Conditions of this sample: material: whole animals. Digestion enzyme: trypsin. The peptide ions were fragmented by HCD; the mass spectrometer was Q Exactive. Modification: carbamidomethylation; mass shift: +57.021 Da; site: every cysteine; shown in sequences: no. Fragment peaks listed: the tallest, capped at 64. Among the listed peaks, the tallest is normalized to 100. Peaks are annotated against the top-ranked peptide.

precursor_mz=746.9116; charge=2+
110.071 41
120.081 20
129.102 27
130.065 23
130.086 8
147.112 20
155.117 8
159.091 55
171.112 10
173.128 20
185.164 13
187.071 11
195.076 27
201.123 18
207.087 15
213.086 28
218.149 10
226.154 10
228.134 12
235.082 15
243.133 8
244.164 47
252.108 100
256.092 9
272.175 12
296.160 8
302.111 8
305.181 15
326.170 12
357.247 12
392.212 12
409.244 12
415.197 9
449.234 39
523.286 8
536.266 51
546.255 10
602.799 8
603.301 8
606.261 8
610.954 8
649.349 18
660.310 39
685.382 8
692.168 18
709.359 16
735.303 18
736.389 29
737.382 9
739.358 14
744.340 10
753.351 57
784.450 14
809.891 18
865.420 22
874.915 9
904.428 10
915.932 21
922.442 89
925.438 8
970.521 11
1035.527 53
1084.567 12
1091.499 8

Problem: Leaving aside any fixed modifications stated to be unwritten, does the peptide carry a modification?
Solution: Yes - cyclisation to pyroglutamate on the N-terminus.

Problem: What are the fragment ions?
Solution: y1 = 147.112, y2 = 244.164, y3 = 357.247, y6 = 685.382, y7 = 784.450, y8 = 970.521, y9 = 1084.567, b3 = 296.160, b4 = 409.244, b5 = 523.286, b6 = 709.359, y1-H2O = 129.102, y1-NH3 = 130.086, y2-H2O = 226.154, b4-NH3 = 392.212, immonium W = 159.091

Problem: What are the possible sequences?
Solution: [Gln->pyro-Glu]-QALLNWVNDVLPK
Estimated probability: 99%
Probably mixed in: HNPEQEKEVLDWIETVIGESLSGSSAK [z=4] - y2 = 218.149, b2 = 252.108, y3 = 305.181, y5 = 449.234, y6 = 536.266, b5 = 606.261, y7 = 649.349, b6 = 735.303, y9 = 865.420, y10 = 922.442, y11 = 1035.527, b9 = 1091.499